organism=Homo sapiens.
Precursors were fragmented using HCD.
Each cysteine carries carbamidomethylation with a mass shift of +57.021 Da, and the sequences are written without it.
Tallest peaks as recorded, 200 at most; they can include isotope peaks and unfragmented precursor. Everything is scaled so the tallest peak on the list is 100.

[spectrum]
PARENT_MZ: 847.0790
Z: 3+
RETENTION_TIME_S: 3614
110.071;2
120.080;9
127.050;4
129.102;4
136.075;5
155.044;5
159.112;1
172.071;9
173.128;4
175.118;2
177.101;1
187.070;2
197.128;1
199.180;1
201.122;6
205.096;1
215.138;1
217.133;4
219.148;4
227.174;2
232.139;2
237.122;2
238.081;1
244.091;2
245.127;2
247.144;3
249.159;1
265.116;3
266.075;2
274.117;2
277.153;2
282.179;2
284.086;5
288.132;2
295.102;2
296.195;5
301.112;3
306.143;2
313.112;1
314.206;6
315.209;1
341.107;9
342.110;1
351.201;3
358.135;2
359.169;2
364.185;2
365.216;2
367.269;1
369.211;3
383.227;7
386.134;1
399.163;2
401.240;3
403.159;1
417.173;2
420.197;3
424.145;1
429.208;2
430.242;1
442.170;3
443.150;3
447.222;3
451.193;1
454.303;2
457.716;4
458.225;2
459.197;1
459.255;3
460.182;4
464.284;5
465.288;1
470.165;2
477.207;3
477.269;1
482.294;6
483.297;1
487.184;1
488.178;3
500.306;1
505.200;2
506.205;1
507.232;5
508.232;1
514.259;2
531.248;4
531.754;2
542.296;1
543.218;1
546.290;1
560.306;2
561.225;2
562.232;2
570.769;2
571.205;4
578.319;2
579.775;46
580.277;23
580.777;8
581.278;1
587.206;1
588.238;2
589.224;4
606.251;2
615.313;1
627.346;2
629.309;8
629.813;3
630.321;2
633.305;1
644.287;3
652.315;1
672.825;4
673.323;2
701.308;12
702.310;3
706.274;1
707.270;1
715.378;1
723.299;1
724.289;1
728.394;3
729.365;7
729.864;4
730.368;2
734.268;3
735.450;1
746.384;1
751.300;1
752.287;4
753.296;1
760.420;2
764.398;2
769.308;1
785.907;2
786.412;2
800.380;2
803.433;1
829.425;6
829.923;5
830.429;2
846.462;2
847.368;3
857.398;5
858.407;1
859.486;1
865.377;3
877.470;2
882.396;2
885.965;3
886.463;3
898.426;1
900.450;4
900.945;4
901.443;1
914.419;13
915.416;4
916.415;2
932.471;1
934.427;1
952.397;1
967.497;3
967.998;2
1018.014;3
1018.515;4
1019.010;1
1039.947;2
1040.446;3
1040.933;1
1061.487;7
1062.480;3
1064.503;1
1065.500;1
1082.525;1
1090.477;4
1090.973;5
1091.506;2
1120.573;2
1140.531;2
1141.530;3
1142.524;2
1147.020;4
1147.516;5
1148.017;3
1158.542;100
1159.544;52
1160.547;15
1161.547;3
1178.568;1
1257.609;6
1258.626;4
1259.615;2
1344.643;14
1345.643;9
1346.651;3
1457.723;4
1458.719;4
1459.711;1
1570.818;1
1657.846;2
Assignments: 110.071 (immonium H), 120.080 (immonium F), 136.075 (immonium Y), 155.044 (b2-17), 172.071 (b2), 173.128 (internal-IS-28), 175.118 (y1), 177.101 (internal-GF-28), 187.070 (internal-EG), 197.128 (internal-VP), 199.180 (internal-LL-28), 201.122 (internal-IS), 205.096 (internal-GF), 217.133 (internal-PF-28), 227.174 (internal-LL), 232.139 (y2), 237.122 (internal-TY-28), 244.091 (internal-NE), 245.127 (internal-PF), 249.159 (internal-YI-28), 265.116 (internal-TY), 277.153 (internal-YI), 284.086 (b3-17), 288.132 (internal-GFT-18), 296.195 (internal-ISL-18), 301.112 (b3), 306.143 (internal-GFT), 314.206 (internal-ISL), 315.209 (internal-ISL isotope), 341.107 (b4-17), 342.110 (b4-17 isotope), 358.135 (b4), 359.169 (internal-PFGG), 364.185 (internal-YIS), 401.240 (internal-SLLS), 420.197 (y4), 429.208 (y9^2), 457.716 (y10^2), 477.207 (a5), 477.269 (internal-YISL), 488.178 (b5-17), 505.200 (b5), 506.205 (b5 isotope), 507.232 (y5), 508.232 (y5 isotope), 531.248 (y11^2), 531.754 (y11^2 isotope), 570.769 (y12-18^2), 579.775 (y12^2), 580.277 (y12^2 isotope), 580.777 (y12^2 2nd isotope), 581.278 (y12^2 3rd isotope), 588.238 (b6-18), 589.224 (b6-17), 606.251 (b6), 629.309 (y13^2), 629.813 (y13^2 isotope), 644.287 (y6), 672.825 (y14^2), 673.323 (y14^2 isotope), 701.308 (y7), 702.310 (y7 isotope), 729.365 (y15^2), 729.864 (y15^2 isotope), 730.368 (y15^2 2nd isotope), 751.300 (b7-18), 752.287 (b7-17), 753.296 (b7-17 isotope), 769.308 (b7), 785.907 (y16^2), 786.412 (y16^2 isotope), 800.380 (y8), 829.425 (y17^2), 829.923 (y17^2 isotope), 830.429 (y17^2 2nd isotope), 857.398 (y9), 858.407 (y9 isotope), 865.377 (b8-17), 882.396 (b8), 885.965 (y18^2), 886.463 (y18^2 isotope), 914.419 (y10), 915.416 (y10 isotope), 916.415 (y10 2nd isotope), 952.397 (b9-17), 967.497 (y19^2), 967.998 (y19^2 isotope), 1018.014 (y20^2), 1018.515 (y20^2 isotope), 1019.010 (y20^2 2nd isotope), 1061.487 (y11), 1064.503 (b10-18), 1065.500 (b10-18 isotope), 1140.531 (y12-18), 1158.542 (y12), 1159.544 (y12 isotope), 1160.547 (y12 2nd isotope), 1161.547 (y12 3rd isotope), 1178.568 (b11-17), 1257.609 (y13), 1344.643 (y14), 1345.643 (y14 isotope), 1346.651 (y14 2nd isotope), 1457.723 (y15), 1458.719 (y15 isotope), 1459.711 (y15 2nd isotope), 1570.818 (y16), 1657.846 (y17)
Putative peptide: GNEGFTYISLLSVPFGGVGHSGMGR [0.99]
Modified residues: none
Chemical formula: C113H171N31O34S
Calculated monoisotopic mass: 2538.2325 Da
Precursor error: -6.8 ppm
Matched intensity: 75%
Backbone bonds with an ion: 22 of 24
Neutral mass: 2538.215 Da
Stretches of unproven order: G1-N2, G22-M23